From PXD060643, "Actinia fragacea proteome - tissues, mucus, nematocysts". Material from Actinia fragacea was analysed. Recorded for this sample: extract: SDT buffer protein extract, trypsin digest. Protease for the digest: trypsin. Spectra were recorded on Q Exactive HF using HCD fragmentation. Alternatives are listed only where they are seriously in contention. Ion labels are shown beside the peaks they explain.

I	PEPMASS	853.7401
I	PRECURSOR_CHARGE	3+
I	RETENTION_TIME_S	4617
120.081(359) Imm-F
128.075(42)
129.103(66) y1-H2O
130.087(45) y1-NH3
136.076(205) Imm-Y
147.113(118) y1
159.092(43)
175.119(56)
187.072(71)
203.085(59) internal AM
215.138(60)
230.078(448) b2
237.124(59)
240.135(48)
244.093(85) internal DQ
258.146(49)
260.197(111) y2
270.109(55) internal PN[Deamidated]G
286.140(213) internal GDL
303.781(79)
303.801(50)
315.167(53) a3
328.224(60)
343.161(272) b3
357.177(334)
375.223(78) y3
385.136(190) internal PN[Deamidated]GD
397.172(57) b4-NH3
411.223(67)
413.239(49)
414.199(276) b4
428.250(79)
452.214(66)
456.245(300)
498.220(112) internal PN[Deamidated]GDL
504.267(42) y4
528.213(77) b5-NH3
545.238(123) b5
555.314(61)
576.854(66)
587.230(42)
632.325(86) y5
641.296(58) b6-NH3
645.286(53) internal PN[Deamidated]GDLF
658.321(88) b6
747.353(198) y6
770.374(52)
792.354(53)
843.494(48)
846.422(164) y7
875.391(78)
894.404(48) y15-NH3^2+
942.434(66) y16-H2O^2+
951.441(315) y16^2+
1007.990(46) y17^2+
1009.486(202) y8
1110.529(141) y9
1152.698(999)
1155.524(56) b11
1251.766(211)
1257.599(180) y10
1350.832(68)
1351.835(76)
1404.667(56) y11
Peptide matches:
- DNIAMLPN[Deamidated]GDLFFTYVDQEDIK | strong, 90%
Backbone bonds with an ion: 16 of 21; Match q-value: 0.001; Source protein: Fibronectin type III domain-containing protein-like (LOC116286544, A0A6P8GZP3); Measured neutral mass: 2558.198 Da; Residues the ladder does not order: D1-N2, P7-L11